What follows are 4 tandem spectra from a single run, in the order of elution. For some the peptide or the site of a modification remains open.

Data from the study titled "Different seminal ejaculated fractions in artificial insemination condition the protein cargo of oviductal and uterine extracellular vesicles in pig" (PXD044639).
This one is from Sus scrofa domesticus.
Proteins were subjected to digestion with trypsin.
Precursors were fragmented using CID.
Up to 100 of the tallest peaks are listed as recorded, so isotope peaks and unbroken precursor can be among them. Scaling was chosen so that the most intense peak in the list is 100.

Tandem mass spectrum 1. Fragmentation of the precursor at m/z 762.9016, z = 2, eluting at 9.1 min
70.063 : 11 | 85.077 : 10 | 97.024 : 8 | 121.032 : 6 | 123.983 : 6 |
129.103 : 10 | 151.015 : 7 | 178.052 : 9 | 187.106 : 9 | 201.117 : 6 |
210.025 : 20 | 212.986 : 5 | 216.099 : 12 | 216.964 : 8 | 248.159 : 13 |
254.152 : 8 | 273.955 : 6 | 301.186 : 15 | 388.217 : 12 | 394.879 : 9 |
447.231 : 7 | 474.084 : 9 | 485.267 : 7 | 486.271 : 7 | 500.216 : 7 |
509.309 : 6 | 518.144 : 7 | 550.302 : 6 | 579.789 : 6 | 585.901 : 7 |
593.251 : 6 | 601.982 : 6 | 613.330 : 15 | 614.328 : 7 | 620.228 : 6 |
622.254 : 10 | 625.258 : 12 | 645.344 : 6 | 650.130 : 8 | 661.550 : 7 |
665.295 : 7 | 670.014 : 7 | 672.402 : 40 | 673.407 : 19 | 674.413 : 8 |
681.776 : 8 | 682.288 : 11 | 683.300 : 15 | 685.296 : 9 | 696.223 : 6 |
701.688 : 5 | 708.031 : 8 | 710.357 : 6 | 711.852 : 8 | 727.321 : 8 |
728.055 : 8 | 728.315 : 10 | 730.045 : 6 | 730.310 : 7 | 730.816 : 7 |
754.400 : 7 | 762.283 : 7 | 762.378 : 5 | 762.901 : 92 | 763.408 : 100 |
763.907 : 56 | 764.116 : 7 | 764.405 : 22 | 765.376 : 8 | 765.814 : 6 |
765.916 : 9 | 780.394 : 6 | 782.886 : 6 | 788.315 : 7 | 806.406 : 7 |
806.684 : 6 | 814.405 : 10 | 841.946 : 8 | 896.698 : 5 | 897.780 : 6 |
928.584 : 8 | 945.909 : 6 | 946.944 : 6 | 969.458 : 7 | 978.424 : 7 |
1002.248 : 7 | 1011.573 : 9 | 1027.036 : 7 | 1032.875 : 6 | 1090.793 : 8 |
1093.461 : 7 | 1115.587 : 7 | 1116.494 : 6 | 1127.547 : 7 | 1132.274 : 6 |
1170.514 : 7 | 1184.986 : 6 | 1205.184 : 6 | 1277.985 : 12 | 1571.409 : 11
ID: KNELGAEAVGPASPGK (toss-up)
Labelled peaks:
763.408,parent(2+) isotope
762.901,parent(2+)
763.907,parent(2+) 2nd isotope
764.405,parent(2+) 3rd isotope
613.330,b6
301.186,y3
388.217,y4
70.063,imm. P
129.103,y1-H2O
187.106,y2-NH3
485.267,b4
754.400,parent-NH3(2+)

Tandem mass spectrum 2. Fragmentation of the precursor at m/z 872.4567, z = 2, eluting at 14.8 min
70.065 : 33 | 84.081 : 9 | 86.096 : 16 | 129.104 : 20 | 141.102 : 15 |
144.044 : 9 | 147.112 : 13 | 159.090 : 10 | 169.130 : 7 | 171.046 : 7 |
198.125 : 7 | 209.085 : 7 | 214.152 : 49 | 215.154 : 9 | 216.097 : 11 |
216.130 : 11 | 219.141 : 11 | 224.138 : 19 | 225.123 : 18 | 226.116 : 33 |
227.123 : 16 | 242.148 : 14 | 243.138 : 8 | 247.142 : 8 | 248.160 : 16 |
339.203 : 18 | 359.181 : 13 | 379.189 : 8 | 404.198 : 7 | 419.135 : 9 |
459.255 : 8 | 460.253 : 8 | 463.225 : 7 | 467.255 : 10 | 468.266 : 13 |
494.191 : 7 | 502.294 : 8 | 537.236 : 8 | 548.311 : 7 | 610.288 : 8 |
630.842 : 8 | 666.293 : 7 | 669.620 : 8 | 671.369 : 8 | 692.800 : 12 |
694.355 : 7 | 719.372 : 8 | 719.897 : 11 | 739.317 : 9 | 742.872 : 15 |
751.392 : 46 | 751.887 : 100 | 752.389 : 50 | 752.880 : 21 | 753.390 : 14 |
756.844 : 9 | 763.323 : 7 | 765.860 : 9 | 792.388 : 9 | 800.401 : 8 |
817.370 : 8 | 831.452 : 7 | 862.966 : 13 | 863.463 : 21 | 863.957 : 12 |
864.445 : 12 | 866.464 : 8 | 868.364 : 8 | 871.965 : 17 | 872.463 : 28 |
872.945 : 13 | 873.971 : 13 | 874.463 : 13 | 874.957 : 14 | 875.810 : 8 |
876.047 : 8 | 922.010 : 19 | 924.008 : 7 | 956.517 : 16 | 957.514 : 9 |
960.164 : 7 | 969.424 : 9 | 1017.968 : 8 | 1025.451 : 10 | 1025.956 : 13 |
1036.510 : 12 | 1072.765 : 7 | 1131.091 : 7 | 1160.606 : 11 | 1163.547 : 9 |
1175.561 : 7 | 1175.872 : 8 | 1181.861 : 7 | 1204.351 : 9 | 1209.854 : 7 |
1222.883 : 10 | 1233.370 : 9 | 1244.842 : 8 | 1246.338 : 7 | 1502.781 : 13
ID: QIPQIQGN[+0.9840]M[+15.9949]INLETK (toss-up) / QIPQIQGNM[+15.9949]INLETK at M+1 (toss-up) / QIPQIQ[+0.9840]GNM[+15.9949]INLETK (long shot)
Labelled peaks (best match):
751.887,y13(2+)
752.389,y13(2+) isotope
214.152,a2
70.065,imm. P
224.138,b2-H2O
339.203,b3
225.123,b2-NH3
86.096,imm. L/I
248.160,y2
742.872,y13-H2O(2+)
242.148,b2
1502.781,y13
147.112,y1
1036.510,y9
864.445,y7
467.255,b4
215.154,a2 isotope
84.081,imm. K-NH3
694.355,y12-H2O(2+)

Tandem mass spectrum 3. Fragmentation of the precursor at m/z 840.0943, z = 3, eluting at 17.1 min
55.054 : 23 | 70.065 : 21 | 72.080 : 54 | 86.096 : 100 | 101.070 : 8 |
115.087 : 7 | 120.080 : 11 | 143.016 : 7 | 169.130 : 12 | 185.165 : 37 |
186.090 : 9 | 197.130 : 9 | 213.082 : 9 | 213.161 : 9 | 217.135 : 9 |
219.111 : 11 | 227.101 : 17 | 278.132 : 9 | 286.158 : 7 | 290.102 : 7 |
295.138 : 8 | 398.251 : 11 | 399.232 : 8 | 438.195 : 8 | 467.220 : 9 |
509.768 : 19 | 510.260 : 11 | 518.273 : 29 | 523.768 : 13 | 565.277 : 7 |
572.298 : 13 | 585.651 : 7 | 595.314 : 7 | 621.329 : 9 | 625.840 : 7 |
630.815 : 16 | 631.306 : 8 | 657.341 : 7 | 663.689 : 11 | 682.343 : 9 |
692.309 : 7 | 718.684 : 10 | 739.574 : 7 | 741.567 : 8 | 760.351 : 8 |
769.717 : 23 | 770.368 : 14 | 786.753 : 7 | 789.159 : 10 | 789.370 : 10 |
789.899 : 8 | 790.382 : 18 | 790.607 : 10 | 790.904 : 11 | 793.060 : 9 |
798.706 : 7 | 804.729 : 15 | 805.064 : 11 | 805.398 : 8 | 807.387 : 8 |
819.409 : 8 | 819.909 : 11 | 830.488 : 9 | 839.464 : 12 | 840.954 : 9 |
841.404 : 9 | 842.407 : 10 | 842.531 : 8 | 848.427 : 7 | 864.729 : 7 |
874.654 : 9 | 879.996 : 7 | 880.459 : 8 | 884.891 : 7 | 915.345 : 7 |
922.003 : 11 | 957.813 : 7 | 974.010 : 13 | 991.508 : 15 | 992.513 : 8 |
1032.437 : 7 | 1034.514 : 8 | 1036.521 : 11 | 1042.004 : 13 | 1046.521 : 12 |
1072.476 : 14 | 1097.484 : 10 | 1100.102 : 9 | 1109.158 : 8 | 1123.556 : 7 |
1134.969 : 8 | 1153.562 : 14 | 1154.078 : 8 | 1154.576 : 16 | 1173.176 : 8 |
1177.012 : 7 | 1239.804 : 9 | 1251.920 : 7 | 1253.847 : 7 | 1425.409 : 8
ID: no confident match

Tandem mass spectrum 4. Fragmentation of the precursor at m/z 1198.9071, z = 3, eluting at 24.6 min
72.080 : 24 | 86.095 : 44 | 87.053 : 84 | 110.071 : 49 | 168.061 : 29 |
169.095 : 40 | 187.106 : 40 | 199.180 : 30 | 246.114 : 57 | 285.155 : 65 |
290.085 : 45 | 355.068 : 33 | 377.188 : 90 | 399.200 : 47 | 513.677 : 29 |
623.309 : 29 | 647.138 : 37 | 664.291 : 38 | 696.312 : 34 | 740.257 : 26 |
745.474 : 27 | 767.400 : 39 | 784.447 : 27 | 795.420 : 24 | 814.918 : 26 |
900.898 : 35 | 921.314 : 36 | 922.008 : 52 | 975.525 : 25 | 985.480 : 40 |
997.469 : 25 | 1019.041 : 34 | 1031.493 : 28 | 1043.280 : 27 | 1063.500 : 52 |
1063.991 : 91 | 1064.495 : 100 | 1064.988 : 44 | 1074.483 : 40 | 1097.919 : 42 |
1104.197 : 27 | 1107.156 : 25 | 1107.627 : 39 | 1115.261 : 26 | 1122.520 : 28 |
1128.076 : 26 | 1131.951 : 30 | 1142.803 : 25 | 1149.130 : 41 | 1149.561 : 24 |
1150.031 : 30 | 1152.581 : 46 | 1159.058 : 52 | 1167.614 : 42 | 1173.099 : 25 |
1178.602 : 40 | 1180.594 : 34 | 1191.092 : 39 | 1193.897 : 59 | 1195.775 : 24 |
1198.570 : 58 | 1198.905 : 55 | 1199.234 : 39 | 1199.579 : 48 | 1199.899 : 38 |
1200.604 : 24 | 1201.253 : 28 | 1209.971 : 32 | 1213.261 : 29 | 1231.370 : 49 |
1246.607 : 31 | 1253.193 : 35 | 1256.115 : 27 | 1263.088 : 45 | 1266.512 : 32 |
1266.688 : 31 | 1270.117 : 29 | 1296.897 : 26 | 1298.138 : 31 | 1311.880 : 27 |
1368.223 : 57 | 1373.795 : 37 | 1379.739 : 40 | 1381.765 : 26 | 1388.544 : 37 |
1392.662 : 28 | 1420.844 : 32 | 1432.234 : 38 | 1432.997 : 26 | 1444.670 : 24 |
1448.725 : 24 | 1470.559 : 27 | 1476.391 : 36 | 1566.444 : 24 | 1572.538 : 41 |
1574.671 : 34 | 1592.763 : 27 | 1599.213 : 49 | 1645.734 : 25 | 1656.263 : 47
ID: no reliable match